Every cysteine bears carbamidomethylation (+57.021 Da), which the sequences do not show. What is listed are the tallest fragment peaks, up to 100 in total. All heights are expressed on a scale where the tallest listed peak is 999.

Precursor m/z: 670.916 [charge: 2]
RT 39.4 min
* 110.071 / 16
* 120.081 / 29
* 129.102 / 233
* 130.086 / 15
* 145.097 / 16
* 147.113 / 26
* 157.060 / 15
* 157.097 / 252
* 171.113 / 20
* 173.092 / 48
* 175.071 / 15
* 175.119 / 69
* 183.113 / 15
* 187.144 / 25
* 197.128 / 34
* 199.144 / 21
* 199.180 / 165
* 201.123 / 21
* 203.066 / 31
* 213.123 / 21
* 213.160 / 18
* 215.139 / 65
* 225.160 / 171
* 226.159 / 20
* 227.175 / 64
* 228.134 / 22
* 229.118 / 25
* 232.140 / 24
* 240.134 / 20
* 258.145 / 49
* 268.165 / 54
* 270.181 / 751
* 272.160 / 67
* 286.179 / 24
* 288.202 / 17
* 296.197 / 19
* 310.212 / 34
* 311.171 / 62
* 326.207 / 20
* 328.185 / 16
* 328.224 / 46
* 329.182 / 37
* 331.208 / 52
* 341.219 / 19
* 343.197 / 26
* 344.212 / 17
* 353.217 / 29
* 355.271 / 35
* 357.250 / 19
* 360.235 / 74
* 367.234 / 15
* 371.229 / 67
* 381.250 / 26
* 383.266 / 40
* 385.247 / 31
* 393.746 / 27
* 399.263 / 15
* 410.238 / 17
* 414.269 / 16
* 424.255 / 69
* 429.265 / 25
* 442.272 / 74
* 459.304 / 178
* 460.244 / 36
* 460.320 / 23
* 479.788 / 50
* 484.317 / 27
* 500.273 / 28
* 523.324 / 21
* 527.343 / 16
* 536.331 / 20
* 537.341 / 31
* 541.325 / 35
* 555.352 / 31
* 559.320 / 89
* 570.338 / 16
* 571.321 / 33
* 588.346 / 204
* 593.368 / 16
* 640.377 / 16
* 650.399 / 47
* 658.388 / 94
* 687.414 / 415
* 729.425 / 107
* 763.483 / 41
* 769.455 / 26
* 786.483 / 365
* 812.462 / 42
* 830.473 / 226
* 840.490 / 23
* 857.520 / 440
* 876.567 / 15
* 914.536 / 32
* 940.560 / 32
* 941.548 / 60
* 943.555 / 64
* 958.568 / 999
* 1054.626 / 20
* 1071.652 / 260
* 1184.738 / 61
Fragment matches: 147.113 [y1 +K]; 360.235 [y3 +GR]; 459.304 [y4 +V]; 588.346 [y5 +E]; 687.414 [y6 +V]; 344.212 [y6^2+]; 786.483 [y7 +V]; 393.746 [y7^2+]; 857.520 [y8 +A]; 429.265 [y8^2+]; 958.568 [y9 +T]; 479.788 [y9^2+]; 1071.652 [y10 +I]; 536.331 [y10^2+]; 1184.738 [y11 +L]; 157.097 [b2 +GV]; 270.181 [b3 +L]; 383.266 [b4 +I]; 484.317 [b5 +T]; 555.352 [b6 +A]; 130.086 [y1-17]; 570.338 [y5-18]; 571.321 [y5-17]; 769.455 [y7-17]; 840.490 [y8-17]; 940.560 [y9-18]; 941.548 [y9-17]; 1054.626 [y10-17]; 537.341 [b6-18]; 129.102 [a2]; 355.271 [a4]; 145.097 [int. TA-28]; 171.113 [int. AV]; 173.092 [int. TA]; 187.144 [int. IT-28]; 197.128 [int. IT-18]; 199.144 [int. VV]; 199.180 [int. LI-28]; 201.123 [int. VE-28]; 213.160 [int. VL]; 215.139 [int. IT]; 227.175 [int. LI]; 229.118 [int. VE]; 268.165 [int. ITA-18]; 272.160 [int. TAV]; 286.179 [int. ITA]; 310.212 [int. LIT-18]; 328.185 [int. VVE]; 328.224 [int. LIT]; 371.229 [int. TAVV]; 385.247 [int. ITAV]; 399.263 [int. LITA]
Proposed peptides:
1. GVLITAVVEVGRK [0.99]
Mods: none
Formula: C60H109N17O17
Calculated monoisotopic mass: 1339.8187 Da
Matched intensity: 74%
Order not fixed by the main ion series: G1-V2, G11-R12

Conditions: Experimental condition: run type: standard. Dissociation method: HCD. The peptides are synthetic standards.